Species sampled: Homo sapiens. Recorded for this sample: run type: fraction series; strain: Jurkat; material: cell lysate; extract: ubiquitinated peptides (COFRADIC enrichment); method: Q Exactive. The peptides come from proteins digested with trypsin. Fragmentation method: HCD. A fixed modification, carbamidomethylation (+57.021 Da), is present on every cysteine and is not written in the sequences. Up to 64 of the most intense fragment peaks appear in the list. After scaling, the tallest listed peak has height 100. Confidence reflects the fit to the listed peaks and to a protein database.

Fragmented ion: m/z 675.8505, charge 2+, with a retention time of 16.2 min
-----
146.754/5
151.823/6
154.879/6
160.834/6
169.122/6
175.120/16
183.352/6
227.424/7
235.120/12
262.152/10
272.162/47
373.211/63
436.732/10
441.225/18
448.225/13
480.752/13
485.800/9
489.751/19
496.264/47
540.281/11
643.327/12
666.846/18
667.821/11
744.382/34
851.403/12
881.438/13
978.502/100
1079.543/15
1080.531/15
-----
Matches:
- [Acetyl]-TKTPHTFPHSR [0.99]
Calculated monoisotopic mass: 1349.6840 Da
Error: +1.8 ppm
Observed mass: 1349.686 Da
Stretches of unproven order: T1-K2, P8-H9
Labelled peaks:
| m/z | ion |
|---|---|
| 175.120 | y1 |
| 235.120 | PH internal |
| 262.152 | y2 |
| 272.162 | b2 |
| 373.211 | b3 |
| 441.225 | y7^2 |
| 480.752 | y8-H2O^2 |
| 489.751 | y8^2 |
| 496.264 | y4 |
| 540.281 | y9^2 |
| 643.327 | y5 |
| 666.846 | p-H2O^2 |
| 744.382 | y6 |
| 881.438 | y7 |
| 978.502 | y8 |
| 1079.543 | y9 |